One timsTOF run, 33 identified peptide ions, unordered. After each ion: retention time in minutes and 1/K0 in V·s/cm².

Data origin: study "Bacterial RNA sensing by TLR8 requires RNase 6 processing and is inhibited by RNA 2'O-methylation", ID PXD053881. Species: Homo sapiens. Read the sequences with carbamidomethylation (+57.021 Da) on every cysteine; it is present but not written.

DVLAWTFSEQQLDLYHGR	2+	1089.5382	83.6	1.275
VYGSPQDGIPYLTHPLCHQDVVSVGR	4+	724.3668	68.1	0.979
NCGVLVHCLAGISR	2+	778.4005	48.3	1.075
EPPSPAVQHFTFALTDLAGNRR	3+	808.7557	73.7	1.036
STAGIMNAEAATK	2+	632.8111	23.2	0.921
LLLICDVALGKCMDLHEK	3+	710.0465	70.8	0.939
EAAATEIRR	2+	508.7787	6.6	0.830
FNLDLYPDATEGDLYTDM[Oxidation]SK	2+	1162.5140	79.4	1.263
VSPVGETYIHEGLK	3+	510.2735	40.5	0.829
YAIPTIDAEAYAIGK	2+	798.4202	74.7	1.054
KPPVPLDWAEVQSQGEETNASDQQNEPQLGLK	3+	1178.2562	72.7	1.069
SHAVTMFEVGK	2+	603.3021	30.8	0.910
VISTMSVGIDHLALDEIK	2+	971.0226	75.7	1.268
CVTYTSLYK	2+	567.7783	35.8	0.893
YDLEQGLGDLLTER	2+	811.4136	85.4	1.062
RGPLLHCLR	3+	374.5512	12.3	0.749
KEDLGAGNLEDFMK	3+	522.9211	61.5	0.796
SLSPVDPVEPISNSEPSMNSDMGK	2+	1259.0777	67.2	1.281
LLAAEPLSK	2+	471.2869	31.7	0.808
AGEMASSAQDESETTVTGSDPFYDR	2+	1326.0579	56.8	1.297
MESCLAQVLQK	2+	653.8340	52.9	0.959
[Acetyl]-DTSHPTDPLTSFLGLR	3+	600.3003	86.1	0.846
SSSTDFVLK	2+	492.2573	31.9	0.829
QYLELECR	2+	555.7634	35.9	0.893
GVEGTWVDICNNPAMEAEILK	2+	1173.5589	83.7	1.293
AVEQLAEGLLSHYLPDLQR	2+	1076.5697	89.3	1.254
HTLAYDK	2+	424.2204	6.1	0.801
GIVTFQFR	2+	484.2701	61.6	0.814
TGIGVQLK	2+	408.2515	27.9	0.758
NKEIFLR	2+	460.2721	16.7	0.832
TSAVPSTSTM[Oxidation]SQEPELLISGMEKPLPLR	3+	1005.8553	79.1	1.161
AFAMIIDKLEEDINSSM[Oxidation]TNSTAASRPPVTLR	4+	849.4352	85.2	1.059
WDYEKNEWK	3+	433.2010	32.4	0.747